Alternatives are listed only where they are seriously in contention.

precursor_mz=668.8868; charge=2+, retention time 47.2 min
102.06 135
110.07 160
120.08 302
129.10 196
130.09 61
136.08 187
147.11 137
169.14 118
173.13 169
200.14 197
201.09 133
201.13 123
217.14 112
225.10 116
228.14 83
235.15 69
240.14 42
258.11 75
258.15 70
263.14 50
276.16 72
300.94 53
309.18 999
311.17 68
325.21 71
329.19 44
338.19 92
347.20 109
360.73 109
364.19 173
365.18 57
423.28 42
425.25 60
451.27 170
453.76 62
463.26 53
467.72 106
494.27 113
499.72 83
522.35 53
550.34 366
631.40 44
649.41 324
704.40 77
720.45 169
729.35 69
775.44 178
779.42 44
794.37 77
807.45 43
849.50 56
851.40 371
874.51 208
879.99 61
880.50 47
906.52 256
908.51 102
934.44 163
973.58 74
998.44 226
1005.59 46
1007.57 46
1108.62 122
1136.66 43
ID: SLYVVAAQVTGTK (secure, 99%)
PTMs: none | Chemical formula: C60H101N15O19 | Mass error: +14.4 ppm | Share of listed intensity explained: 20% | Observed mass: 1335.759 Da | Residues the ladder does not order: S1-L2, Q8-T12
Explained peaks: 129.10 y1-H2O; 130.09 y1-NH3; 136.08 Y immonium; 147.11 y1; 173.13 a2; 201.13 b2; 364.19 b3; 463.26 b4; 704.40 b7; 775.44 y8; 874.51 y9; 973.58 y10
Likely interfering peptide: HSLIVVAEGVM(+15.99)GGNEFAEK [z=3] - 225.10 b2; 276.16 y2; 338.19 b3; 347.20 y3; 451.27 b4; 494.27 y4; 550.34 b5; 649.41 b6; 720.45 b7; 794.37 y7; 849.50 b8; 851.40 y8; 906.52 b9; 998.44 y9; 1005.59 b10

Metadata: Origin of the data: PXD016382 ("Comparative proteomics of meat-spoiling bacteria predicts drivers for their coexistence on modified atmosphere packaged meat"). The sample: material: bacterial cells; medium: meat simulation medium; time: exponential growth phase. Peptides were generated by digestion with trypsin. Instrument and fragmentation method: Q Exactive HF-X, HCD.